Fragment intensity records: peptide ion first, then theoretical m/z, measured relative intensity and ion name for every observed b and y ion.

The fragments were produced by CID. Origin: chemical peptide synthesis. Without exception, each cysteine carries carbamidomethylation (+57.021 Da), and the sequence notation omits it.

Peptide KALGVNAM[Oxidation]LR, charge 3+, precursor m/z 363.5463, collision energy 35
157.115 0.020 b3^2+ | 175.119 0.240 y1 | 185.626 0.010 b4^2+ | 200.139 0.030 b2 | 218.123 0.030 y3^2+ | 235.160 0.080 b5^2+ |
253.641 0.240 y4^2+ | 288.203 0.710 y2 | 292.182 0.180 b6^2+ | 310.663 1.000 y5^2+ | 313.223 0.170 b3 | 327.700 0.260 b7^2+ |
370.245 0.390 b4 | 388.708 0.050 y7^2+ | 401.218 0.230 b8^2+ | 435.238 0.450 y3 | 445.250 0.070 y8^2+ | 457.760 0.070 b9^2+ |
469.313 0.690 b5 | 480.768 0.070 y9^2+ | 506.276 0.420 y4 | 583.356 0.160 b6 | 620.318 0.150 y5 | 654.393 0.030 b7

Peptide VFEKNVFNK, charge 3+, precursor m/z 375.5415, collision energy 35
147.113 0.060 y1 | 247.144 0.160 b2 | 261.156 0.030 y2 | 311.171 0.020 y5^2+ | 359.200 0.040 b6^2+ | 408.224 0.090 y3 |
432.734 0.010 b7^2+ | 439.740 1.000 y7^2+ | 489.756 0.120 b8^2+ | 504.282 0.040 b4 | 507.293 0.060 y4 | 513.274 0.640 y8^2+ |
618.325 0.020 b5 | 621.336 0.020 y5

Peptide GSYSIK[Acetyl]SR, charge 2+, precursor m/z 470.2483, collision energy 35
145.061 0.010 b2 | 175.119 0.060 y1 | 262.151 0.370 y2 | 308.124 0.050 b3 | 383.193 0.050 b7^2+ | 395.156 0.220 b4 |
398.222 0.740 y6^2+ | 432.257 1.000 y3 | 441.738 0.080 y7^2+ | 508.240 0.220 b5 | 545.341 0.390 y4 | 632.373 0.600 y5 |
678.346 0.170 b6 | 765.378 0.060 b7 | 795.436 0.090 y6

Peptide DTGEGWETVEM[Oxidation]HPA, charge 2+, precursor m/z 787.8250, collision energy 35
274.103 0.020 b3 | 324.167 0.080 y3 | 403.146 0.110 b4 | 460.167 0.060 b5 | 471.202 0.160 y4 | 558.245 0.040 y9^2+ |
586.756 0.060 y10^2+ | 600.245 0.970 y5 | 646.247 0.360 b6 | 651.277 0.110 y11^2+ | 679.788 0.860 y12^2+ | 694.775 0.120 b12^2+ |
699.313 0.460 y6 | 730.312 0.190 y13^2+ | 743.301 0.120 b13^2+ | 775.289 0.220 b7 | 800.361 0.610 y7 | 876.337 0.180 b8 |
929.403 1.000 y8 | 975.405 0.490 b9 | 1104.448 0.090 b10 | 1115.483 0.220 y9 | 1172.504 0.580 y10 | 1251.483 0.040 b11 |
1301.547 0.030 y11 | 1358.568 0.020 y12 | 1388.542 0.090 b12